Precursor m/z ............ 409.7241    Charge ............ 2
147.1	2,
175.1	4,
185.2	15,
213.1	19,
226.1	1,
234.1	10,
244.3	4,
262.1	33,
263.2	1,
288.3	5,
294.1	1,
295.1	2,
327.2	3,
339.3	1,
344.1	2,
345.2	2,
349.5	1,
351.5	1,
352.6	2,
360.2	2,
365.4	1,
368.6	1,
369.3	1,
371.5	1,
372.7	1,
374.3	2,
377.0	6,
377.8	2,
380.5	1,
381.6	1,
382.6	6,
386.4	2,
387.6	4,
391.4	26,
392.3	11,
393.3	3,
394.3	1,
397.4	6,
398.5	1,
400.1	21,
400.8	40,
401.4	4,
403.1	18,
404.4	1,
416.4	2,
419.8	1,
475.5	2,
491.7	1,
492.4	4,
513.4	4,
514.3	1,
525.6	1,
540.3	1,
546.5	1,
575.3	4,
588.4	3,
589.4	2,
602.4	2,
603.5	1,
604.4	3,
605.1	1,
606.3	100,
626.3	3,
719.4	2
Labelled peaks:
ion	m/z
y1	147.1
y2	244.3
y3	391.4
y4	492.4
y5	606.3
b2	213.1
b3	327.2
b5	575.3
y3-NH3	374.3
y5-H2O	588.4
a2	185.2
prec-H2O^2+	400.8
Possible peptides: {"VINTM[+15.9949]PK": "99%"}
Theoretical neutral mass: 817.4368 Da
Bonds covered: 5 of 6
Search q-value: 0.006
Protein: Energy transducer TonB (BatF92_33610, A0A0P0FC61)
Location: 197-203
Protein's organism: Bacteroides thetaiotaomicron
Precursor neutral mass: 817.434 Da
Order not shown by the fragments: V1-I2

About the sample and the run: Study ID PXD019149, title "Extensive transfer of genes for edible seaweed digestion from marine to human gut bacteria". The sample was prepared from Bacteroides thetaiotaomicron. Sample details: strain: 3731. The peptides come from proteins digested with trypsin. Measurements were performed with LTQ Orbitrap Classic as the instrument. Fragment m/z values are accurate only to about 0.5.